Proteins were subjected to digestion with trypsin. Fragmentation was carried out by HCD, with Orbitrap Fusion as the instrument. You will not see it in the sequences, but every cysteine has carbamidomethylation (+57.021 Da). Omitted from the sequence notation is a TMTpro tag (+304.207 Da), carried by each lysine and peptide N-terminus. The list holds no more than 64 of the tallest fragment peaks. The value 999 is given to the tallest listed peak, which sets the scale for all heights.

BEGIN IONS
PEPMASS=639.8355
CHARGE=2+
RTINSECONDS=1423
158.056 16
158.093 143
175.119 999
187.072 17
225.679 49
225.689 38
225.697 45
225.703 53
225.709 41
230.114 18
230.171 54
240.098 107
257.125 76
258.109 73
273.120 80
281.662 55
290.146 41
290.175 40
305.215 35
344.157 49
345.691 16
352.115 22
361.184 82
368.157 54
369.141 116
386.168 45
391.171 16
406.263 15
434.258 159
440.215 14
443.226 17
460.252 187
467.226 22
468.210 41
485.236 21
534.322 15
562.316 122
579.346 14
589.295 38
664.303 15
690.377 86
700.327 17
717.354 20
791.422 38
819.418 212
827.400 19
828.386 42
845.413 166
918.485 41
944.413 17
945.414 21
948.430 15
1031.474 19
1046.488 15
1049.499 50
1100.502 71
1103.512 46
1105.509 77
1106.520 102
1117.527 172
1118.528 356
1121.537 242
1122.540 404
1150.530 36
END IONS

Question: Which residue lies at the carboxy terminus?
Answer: R = arginine.

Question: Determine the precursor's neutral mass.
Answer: Taking the proton mass 1.00728 off the m/z and then multiplying by 2 gives 1277.656 Da.

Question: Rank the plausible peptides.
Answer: EQQEVADR (prob. 99%)

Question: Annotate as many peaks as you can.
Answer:
158.09,y1-NH3+
175.12,y1+
187.07,AD internal
230.11,QE-CO internal
240.10,QE-H2O internal
257.13,QQ internal
258.11,QE internal
273.12,y2-NH3+
290.15,y2+
305.22,whole tag
344.16,y3-NH3+
361.18,y3+
368.16,QQE-H2O internal
386.17,QQE internal
406.26,a1+
434.26,b1+
443.23,y4-NH3+
460.25,y4+
485.24,QQEV internal
534.32,a2+
562.32,b2+
589.30,y5+
690.38,b3+
700.33,y6-NH3+
717.35,y6+
791.42,a4+
819.42,b4+
827.40,y7-H2O+
828.39,y7-NH3+
845.41,y7+
918.49,b5+

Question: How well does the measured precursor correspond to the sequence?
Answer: The expected m/z is 639.8341, making the error +2.2 ppm.

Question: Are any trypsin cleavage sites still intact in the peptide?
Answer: No.

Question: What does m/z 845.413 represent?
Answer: Assignment for m/z 845.413: y7+, i.e. the last 7 residues (QQEVADR), charge 1+.